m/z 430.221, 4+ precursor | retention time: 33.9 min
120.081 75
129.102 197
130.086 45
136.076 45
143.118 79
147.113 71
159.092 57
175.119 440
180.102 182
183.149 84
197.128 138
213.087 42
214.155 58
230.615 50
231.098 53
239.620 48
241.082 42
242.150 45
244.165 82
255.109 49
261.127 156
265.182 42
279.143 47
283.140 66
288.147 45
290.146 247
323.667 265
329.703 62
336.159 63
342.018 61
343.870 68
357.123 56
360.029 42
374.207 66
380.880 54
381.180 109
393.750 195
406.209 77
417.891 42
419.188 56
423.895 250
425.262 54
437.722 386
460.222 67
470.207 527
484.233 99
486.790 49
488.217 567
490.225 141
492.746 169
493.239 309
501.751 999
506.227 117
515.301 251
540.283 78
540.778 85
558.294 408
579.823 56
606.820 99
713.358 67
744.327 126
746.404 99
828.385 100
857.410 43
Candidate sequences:
  IM(+15.99)GTSPLQIDRAEDR | 0.99
Mods: oxidation on M2
Chemical formula: C70H120N22O26S
Share of listed intensity explained: 55%
Cleavages seen: 10 of 14
Measured neutral mass: 1716.855 Da
Order not shown by the fragments: I1-M2, G3-S5, A12-E13
Matched peaks:
120.081 75 n/a
129.102 197 n/a
130.086 45 n/a
136.076 45 n/a
143.118 79 n/a
147.113 71 n/a
159.092 57 n/a
175.119 440 y1
180.102 182 n/a
183.149 84 n/a
197.128 138 b2-CH4SO
213.087 42 n/a
214.155 58 int LQ-CO
230.615 50 n/a
231.098 53 n/a
239.620 48 n/a
241.082 42 n/a
242.150 45 int LQ
244.165 82 n/a
255.109 49 n/a
261.127 156 b2
265.182 42 n/a
279.143 47 n/a
283.140 66 n/a
288.147 45 n/a
290.146 247 y2
323.667 265 y5²⁺
329.703 62 n/a
336.159 63 n/a
342.018 61 n/a
343.870 68 n/a
357.123 56 n/a
360.029 42 n/a
374.207 66 n/a
380.880 54 n/a
381.180 109 y6²⁺
393.750 195 n/a
406.209 77 n/a
417.891 42 n/a
419.188 56 n/a
423.895 250 n/a
425.262 54 n/a
437.722 386 y7²⁺
460.222 67 n/a
470.207 527 n/a
484.233 99 n/a
486.790 49 n/a
488.217 567 b5-H2O
490.225 141 y4
492.746 169 y8-H2O²⁺
493.239 309 y8-NH3²⁺
501.751 999 y8²⁺
506.227 117 b5
515.301 251 n/a
540.283 78 n/a
540.778 85 n/a
558.294 408 y9²⁺
579.823 56 n/a
606.820 99 y10²⁺
713.358 67 n/a
744.327 126 y6-NH3
746.404 99 n/a
828.385 100 n/a
857.410 43 y7-NH3

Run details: Source species: Homo sapiens. Conditions of this sample: clinical group: histologically normal; time: fetal; material: liver; extract: basic reversed-phase peptide fractionation; method: basic reversed-phase fractionation, LTQ Orbitrap Elite; fraction: 33. The peptides result from digestion with trypsin. Precursor fragmentation: HCD.